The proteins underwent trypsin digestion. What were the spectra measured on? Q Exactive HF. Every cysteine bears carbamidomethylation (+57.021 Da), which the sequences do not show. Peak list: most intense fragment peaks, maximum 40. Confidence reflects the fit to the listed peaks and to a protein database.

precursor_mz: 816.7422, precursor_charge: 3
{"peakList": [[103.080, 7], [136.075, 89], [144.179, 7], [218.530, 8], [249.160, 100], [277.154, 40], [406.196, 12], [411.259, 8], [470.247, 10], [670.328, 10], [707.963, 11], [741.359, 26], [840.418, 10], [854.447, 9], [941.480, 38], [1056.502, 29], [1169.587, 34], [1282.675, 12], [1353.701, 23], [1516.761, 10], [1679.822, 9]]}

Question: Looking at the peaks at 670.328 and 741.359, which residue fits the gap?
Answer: Measured gap 71.031 versus residue mass 71.037: a match to alanine (A).

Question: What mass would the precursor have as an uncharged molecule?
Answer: That works out to 2447.205 Da: (m/z − 1.00728) × 3.

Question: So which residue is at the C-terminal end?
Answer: Arginine, symbol R.

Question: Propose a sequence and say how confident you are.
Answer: YIEYSLYYALLDSLAAEHSAR
ID confidence: very high

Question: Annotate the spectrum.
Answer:
470.247 → y4
670.328 → y6
741.359 → y7
854.447 → y8
941.480 → y9
1056.502 → y10
1169.587 → y11
1282.675 → y12
1353.701 → y13
1516.761 → y14
1679.822 → y15
840.418 → y15²⁺
277.154 → b2
406.196 → b3
249.160 → a2
136.075 → imm Y

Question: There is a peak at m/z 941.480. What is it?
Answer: Assignment for m/z 941.480: y9, i.e. the last 9 residues (SLAAEHSAR), charge 1+.

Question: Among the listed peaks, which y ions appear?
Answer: y4, y6, y7, y8, y9, y10, y11, y12, y13, y14 and y15.

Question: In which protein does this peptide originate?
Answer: ATP synthase gamma chain (atpG, B9L7Y6, Nautilia profundicola), residues 226 to 246.

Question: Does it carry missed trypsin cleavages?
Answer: No.